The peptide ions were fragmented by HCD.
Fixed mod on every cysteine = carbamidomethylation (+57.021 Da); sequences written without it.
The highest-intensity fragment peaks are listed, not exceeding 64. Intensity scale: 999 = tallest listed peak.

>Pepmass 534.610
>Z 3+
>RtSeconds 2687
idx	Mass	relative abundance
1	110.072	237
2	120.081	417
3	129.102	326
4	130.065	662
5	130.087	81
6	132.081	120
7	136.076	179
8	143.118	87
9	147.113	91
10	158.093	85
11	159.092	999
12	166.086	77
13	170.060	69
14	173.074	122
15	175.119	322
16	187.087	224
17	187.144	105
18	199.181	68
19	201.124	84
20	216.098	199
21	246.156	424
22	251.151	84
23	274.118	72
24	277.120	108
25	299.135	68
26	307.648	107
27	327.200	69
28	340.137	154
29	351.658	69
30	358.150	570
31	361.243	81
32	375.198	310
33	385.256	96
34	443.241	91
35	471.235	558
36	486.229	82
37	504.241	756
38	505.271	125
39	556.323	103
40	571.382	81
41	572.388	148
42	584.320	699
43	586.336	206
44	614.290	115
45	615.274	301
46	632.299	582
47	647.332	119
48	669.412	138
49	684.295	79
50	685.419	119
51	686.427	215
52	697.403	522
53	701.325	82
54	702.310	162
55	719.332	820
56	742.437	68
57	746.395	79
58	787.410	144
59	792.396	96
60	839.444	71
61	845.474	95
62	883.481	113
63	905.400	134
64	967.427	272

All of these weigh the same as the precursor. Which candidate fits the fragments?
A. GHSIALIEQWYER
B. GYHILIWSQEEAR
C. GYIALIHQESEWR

Choice B, GYHILIWSQEEAR. A count of matched b and y ions gives 1 for A, 11 for B and 2 for C.

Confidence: 99%
Peak annotations: 175.119 = y1 | 246.156 = y2 | 375.198 = y3 | 504.241 = y4 | 632.299 = y5 | 719.332 = y6 | 358.150 = b3 | 471.235 = b4 | 584.320 = b5 | 697.403 = b6 | 883.481 = b7 | 158.093 = y1-NH3 | 486.229 = y4-H2O | 614.290 = y5-H2O | 615.274 = y5-NH3 | 307.648 = y5-H2O++ | 701.325 = y6-H2O | 702.310 = y6-NH3 | 351.658 = y6-NH3++ | 340.137 = b3-H2O | 443.241 = a4 | 556.323 = a5 | 669.412 = a6 | 216.098 = int(SQ) | 251.151 = int(HI) | 274.118 = int(WS) | 110.072 = imm(H) | 136.076 = imm(Y) | 159.092 = imm(W)